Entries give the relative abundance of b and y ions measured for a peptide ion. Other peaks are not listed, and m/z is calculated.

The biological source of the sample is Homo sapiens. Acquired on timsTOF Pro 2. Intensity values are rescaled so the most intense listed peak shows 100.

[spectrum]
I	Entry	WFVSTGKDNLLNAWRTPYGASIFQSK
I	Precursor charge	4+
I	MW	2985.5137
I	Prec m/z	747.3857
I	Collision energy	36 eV
| mz | INTENSITY | annotation |
| ----- | ----- | ----- |
| 1261.6576 | 22 | b11 |
| 1234.1400 | 38 | y22++ |
| 1148.5735 | 26 | b10 |
| 1091.0580 | 59 | y19++ |
| 1033.5446 | 54 | y18++ |
| 1000.5098 | 36 | y9 |
| 976.5231 | 21 | y17++ |
| 945.4865 | 50 | b16++ |
| 919.9810 | 62 | y16++ |
| 863.4390 | 7 | y15++ |
| 837.4465 | 80 | y8 |
| 806.4196 | 88 | b7 |
| 806.4175 | 42 | y14++ |
| 780.4250 | 54 | y7 |
| 770.8990 | 97 | y13++ |
| 709.3879 | 61 | y6 |
| 622.3559 | 13 | y5 |
| 520.2554 | 33 | b4 |
| 518.2484 | 47 | b9++ |
| 509.2718 | 51 | y4 |
| 433.2234 | 48 | b3 |
| 390.7162 | 100 | y7++ |
| 334.1550 | 55 | b2 |
| 234.1448 | 67 | y2 |

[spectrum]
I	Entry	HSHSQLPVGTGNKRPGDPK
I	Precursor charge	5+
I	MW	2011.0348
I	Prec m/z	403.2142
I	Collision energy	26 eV
| mz | INTENSITY | annotation |
| ----- | ----- | ----- |
| 690.3318 | 16 | b6 |
| 669.3679 | 62 | y6 |
| 577.2477 | 100 | b5 |
| 563.8018 | 62 | y11++ |
| 535.2911 | 70 | y10++ |
| 449.1891 | 81 | b4 |
| 394.1959 | 87 | b7++ |
| 362.1571 | 50 | b3 |
| 345.6695 | 96 | b6++ |
| 244.1656 | 87 | y2 |

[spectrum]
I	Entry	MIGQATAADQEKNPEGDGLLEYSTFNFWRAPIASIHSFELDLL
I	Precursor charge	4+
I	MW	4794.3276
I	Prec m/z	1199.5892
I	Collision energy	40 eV
| mz | INTENSITY | annotation |
| ----- | ----- | ----- |
| 1454.7889 | 44 | y13 |
| 1358.6368 | 70 | b13 |
| 1086.5830 | 64 | y9 |
| 1085.0100 | 55 | b21++ |
| 1020.4888 | 27 | b20++ |
| 907.4047 | 91 | b18++ |
| 859.3978 | 50 | b9 |
| 792.8698 | 95 | b15++ |
| 744.3709 | 57 | b8 |
| 727.8981 | 52 | y13++ |
| 679.8221 | 79 | b13++ |
| 501.2490 | 53 | b5 |
| 430.2119 | 63 | b4 |
| 360.2129 | 100 | y3 |

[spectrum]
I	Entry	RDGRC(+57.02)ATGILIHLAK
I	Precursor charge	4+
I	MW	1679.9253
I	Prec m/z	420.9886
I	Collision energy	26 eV
| mz | INTENSITY | annotation |
| ----- | ----- | ----- |
| 1100.5630 | 19 | b10 |
| 874.3948 | 22 | b8 |
| 705.4059 | 34 | y13++ |
| 694.4610 | 37 | y6 |
| 607.3271 | 100 | b11++ |
| 581.3770 | 36 | y5 |
| 550.7851 | 47 | b10++ |
| 494.2431 | 95 | b9++ |
| 485.2579 | 40 | b4 |
| 468.2929 | 35 | y4 |
| 437.7010 | 54 | b8++ |
| 331.2340 | 17 | y3 |
| 323.1479 | 53 | b5++ |
| 272.1353 | 53 | b2 |

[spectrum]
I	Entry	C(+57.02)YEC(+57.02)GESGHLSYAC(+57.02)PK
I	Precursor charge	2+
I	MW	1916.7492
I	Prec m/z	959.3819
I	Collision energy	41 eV
| mz | INTENSITY | annotation |
| ----- | ----- | ----- |
| 1305.5892 | 50 | y12 |
| 1248.5677 | 64 | y11 |
| 1119.5251 | 45 | y10 |
| 1080.3510 | 52 | b9 |
| 1032.4932 | 8 | y9 |
| 943.2921 | 47 | b8 |
| 838.4128 | 36 | y7 |
| 799.2385 | 47 | b6 |
| 725.3287 | 57 | y6 |
| 638.2966 | 23 | y5 |
| 453.1439 | 100 | b3 |
| 404.1962 | 51 | y3 |

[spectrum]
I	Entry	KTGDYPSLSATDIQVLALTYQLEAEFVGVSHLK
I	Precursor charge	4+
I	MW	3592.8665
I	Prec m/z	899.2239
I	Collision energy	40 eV
| mz | INTENSITY | annotation |
| ----- | ----- | ----- |
| 1619.8428 | 11 | y14 |
| 1456.7794 | 12 | y13 |
| 1349.6583 | 36 | b13 |
| 1328.7208 | 48 | y12 |
| 1287.6943 | 32 | y23++ |
| 1215.6368 | 39 | y11 |
| 1123.1150 | 70 | y20++ |
| 1059.0857 | 55 | y19++ |
| 1020.4996 | 13 | b10 |
| 1015.5571 | 29 | y9 |
| 1009.5515 | 56 | y18++ |
| 953.0095 | 57 | y17++ |
| 949.4625 | 44 | b9 |
| 937.4989 | 31 | b18++ |
| 917.4909 | 37 | y16++ |
| 886.5145 | 43 | y8 |
| 880.9569 | 51 | b17++ |
| 862.4305 | 20 | b8 |
| 810.4250 | 76 | y14++ |
| 788.8963 | 80 | b15++ |
| 739.3621 | 92 | b14++ |
| 675.3328 | 100 | b13++ |
| 662.3144 | 44 | b6 |
| 640.3777 | 30 | y6 |
| 618.7908 | 98 | b12++ |
| 565.2617 | 87 | b5 |
| 561.2773 | 50 | b11++ |
| 402.1983 | 37 | b4 |
| 397.2558 | 5 | y3 |

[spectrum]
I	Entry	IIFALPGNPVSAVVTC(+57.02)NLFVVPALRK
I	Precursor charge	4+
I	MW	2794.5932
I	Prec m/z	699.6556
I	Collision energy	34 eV
| mz | INTENSITY | annotation |
| ----- | ----- | ----- |
| 1417.7985 | 27 | y12 |
| 1316.7507 | 10 | y11 |
| 1156.7201 | 26 | y10 |
| 1119.6250 | 44 | y21++ |
| 1071.0986 | 39 | y20++ |
| 1042.6771 | 24 | y9 |
| 985.5664 | 38 | y18++ |
| 937.0400 | 28 | y17++ |
| 929.5931 | 23 | y8 |
| 887.5059 | 100 | y16++ |
| 843.9898 | 31 | y15++ |
| 826.4822 | 21 | b8 |
| 808.4713 | 38 | y14++ |
| 782.5247 | 25 | y7 |
| 758.9371 | 34 | y13++ |
| 712.4392 | 31 | b7 |
| 709.4028 | 33 | y12++ |
| 683.4563 | 43 | y6 |
| 658.8790 | 41 | y11++ |
| 655.4178 | 43 | b6 |
| 584.3879 | 43 | y5 |
| 558.3650 | 36 | b5 |
| 445.2809 | 38 | b4 |
| 374.2438 | 68 | b3 |
| 227.1754 | 24 | b2 |